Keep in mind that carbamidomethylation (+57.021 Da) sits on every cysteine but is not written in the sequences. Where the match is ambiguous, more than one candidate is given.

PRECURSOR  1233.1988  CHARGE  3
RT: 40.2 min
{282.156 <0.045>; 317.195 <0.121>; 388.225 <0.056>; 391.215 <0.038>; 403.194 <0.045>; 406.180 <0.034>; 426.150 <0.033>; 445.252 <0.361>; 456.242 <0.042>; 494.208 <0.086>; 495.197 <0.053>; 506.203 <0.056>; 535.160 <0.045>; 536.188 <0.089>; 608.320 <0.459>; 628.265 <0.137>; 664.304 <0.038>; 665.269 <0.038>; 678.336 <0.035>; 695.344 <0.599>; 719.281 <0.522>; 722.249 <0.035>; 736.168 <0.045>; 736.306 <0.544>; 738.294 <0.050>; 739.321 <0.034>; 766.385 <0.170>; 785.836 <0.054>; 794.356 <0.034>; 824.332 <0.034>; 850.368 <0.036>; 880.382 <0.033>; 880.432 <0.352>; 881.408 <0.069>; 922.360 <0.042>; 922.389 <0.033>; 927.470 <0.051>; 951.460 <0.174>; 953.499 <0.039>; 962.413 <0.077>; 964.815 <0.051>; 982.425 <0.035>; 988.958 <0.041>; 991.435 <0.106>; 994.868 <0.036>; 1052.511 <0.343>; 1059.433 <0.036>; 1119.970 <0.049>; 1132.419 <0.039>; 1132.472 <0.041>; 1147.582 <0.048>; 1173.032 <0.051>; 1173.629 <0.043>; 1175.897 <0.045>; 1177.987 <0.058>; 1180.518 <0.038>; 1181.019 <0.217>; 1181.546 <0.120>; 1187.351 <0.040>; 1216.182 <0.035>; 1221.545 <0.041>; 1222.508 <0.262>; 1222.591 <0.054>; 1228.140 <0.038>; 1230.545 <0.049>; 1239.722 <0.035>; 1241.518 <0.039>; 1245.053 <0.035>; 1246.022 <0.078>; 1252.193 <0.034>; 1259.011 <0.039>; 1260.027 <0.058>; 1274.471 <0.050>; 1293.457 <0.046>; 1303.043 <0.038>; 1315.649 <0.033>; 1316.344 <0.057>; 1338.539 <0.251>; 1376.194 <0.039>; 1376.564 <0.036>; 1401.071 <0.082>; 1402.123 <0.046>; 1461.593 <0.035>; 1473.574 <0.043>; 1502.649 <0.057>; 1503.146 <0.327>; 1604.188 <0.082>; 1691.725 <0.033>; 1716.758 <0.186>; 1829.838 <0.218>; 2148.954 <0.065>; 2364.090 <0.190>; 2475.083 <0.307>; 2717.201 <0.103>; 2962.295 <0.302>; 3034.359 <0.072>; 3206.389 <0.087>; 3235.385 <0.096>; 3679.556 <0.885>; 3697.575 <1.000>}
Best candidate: YGCIGNAPENFDPNDGFLEQDYETANASYGAAAR
Confidence in the match: very high
Competing matches: n/a
Modifications: only the fixed ones; Molecular formula: C159H225N43O58S; Monoisotopic mass: 3696.5699 Da; Mass error: +1.3 ppm; Bond coverage: 21 of 33; Source protein: OAR protein (CCNA_00974, A0A0H3C6X0); Protein positions: 922-955; Species: Caulobacter vibrioides; Residues whose order the peaks leave open: Y1-I4, G5-N6, P8-E9, N10-F11, P13-N14, D15-G16, Q20-Y22, A32-R34
Ions assigned: y3 at 317.20, y4 at 388.23, y5 at 445.25, b4 at 494.21, y6 at 608.32, y13-NH3^2 at 664.30, b6 at 665.27, y7 at 695.34, b7-NH3 at 719.28, b7 at 736.31, y8 at 766.39, y15-NH3^2 at 785.84, y15^2 at 794.36, y16-NH3^2 at 850.37, y9 at 880.43, y10 at 951.46, b9 at 962.41, y18^2 at 988.96, y11 at 1052.51, b10-NH3 at 1059.43, y22^2 at 1180.52, y12 at 1181.55, y24-NH3^2 at 1303.04, b12 at 1338.54, y16 at 1716.76, y17 at 1829.84, y20 at 2148.95, y23 at 2475.08, y27 at 2962.30, b29-H2O at 3235.39, prec at 3697.58

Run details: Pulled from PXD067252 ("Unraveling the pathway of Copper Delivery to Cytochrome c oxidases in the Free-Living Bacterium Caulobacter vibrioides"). In terms of species, the sample is from Caulobacter vibrioides NA1000. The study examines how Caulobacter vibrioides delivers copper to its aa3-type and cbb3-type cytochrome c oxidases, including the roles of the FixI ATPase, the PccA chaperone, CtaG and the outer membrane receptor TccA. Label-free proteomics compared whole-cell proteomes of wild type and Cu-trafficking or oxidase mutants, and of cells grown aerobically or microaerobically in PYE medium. Conditions of this sample: strain: NA1000; material: whole cells. The digest was prepared with trypsin. Mass spectrometer: timsTOF Pro.